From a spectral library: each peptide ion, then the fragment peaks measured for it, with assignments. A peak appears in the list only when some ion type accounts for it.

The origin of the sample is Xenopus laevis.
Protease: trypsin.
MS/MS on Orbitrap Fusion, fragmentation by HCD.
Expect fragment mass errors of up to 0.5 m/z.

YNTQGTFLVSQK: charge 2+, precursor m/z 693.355
-----
129.05, 0.69 [y(1)-H2O]
147.05, 0.39 [y(1)]
261.07, 0.51 [b(2)-NH3]
278.12, 0.77 [b(2)]
362.13, 1.00 [y(3)]
379.09, 0.24 [b(3)]
461.16, 0.44 [y(4)]
574.29, 0.30 [y(5)]
684.53, 0.22 [p-H2O²⁺]
721.43, 0.20 [y(6)]
822.40, 0.15 [y(7)]
879.33, 0.96 [y(8)]
880.37, 0.65 [y(8) isotope]
990.41, 0.32 [y(9)-NH3]
991.38, 0.15 [y(9)-NH3 isotope]
1007.41, 0.23 [y(9) or b(9)-NH3]
1108.45, 0.51 [y(10)]
1109.49, 0.44 [y(10) isotope]
-----
Probability: 0.99